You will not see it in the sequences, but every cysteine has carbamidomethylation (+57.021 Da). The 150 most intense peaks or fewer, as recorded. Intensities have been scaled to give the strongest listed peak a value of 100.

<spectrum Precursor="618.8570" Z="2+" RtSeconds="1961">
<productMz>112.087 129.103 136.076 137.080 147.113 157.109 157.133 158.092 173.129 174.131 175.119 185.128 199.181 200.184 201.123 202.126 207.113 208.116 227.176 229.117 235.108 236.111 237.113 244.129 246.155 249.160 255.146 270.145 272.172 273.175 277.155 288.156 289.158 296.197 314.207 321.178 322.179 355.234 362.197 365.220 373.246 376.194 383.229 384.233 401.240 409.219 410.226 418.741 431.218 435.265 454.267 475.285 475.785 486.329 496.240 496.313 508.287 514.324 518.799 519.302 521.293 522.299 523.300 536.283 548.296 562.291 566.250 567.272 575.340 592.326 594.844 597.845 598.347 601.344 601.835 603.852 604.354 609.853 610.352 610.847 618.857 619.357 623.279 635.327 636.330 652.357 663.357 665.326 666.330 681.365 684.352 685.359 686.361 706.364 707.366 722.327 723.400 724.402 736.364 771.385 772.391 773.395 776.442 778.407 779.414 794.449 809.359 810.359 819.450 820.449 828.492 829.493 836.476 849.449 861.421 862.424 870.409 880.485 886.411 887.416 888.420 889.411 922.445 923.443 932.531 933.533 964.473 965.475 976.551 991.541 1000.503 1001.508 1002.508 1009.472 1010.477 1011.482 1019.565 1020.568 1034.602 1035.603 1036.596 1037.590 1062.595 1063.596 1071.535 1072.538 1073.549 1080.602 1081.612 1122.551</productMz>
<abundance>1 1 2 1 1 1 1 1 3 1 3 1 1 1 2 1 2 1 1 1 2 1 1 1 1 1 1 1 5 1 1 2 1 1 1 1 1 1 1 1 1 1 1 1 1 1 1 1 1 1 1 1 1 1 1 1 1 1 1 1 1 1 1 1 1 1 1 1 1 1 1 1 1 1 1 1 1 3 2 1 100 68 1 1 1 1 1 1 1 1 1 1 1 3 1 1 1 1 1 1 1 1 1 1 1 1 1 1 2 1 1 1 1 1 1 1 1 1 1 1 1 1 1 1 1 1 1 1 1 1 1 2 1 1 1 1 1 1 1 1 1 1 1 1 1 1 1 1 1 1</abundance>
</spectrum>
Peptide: SLSLLASRYAR, probability 0.99
Modifications: none; Theoretical neutral mass: 1235.6986 Da; Mass error: +0.7 ppm; Explained intensity: 86%; Backbone bonds with an ion: 9 of 10; Measured neutral mass: 1235.699 Da
Assignments: 112.087 R-NH3 immonium; 136.076 Y immonium; 137.080 Y immonium 13C; 157.109 y1-H2O; 157.133 int(LA-CO); 158.092 y1-NH3; 173.129 a2; 174.131 a2 13C; 175.119 y1; 185.128 int(LA); 199.181 int(LL-CO); 200.184 int(LL-CO) 13C; 201.123 b2; 202.126 b2 13C; 207.113 int(YA-CO); 208.116 int(YA-CO) 13C; 227.176 int(LL); 235.108 int(YA); 246.155 y2; 270.145 b3-H2O; 288.156 b3; 289.158 b3 13C; 296.197 int(LSL-H2O); 314.207 int(LSL); 362.197 y6^2+; 373.246 a4; 383.229 b4-H2O; 384.233 b4-H2O 13C; 401.240 b4; 409.219 y3; 410.226 y3 13C; 418.741 y7^2+; 475.285 y8^2+; 475.785 y8^2+ 13C; 486.329 a5; 496.313 b5-H2O; 514.324 b5; 518.799 y9^2+; 519.302 y9^2+ 13C; 548.296 y4-NH3; 575.340 y10^2+; 609.853 precursor-H2O^2+; 610.352 precursor-H2O^2+ 13C; 618.857 precursor^2+; 619.357 precursor^2+ 13C; 635.327 y5-NH3; 636.330 y5-NH3 13C; 652.357 y5; 706.364 y6-NH3; 707.366 y6-NH3 13C; 723.400 y6; 724.402 y6 13C; 819.450 y7-NH3; 820.449 y7-NH3 13C; 828.492 b8; 829.493 b8 13C; 836.476 y7; 932.531 y8-NH3; 933.533 y8-NH3 13C; 1019.565 y9-NH3; 1020.568 y9-NH3 13C; 1034.602 a10; 1035.603 a10 13C; 1036.596 y9; 1037.590 y9 13C; 1062.595 b10; 1063.596 b10 13C

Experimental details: Recorded for this sample: run type: standard. Precursor fragmentation: HCD. Sample: chemically synthesised peptides.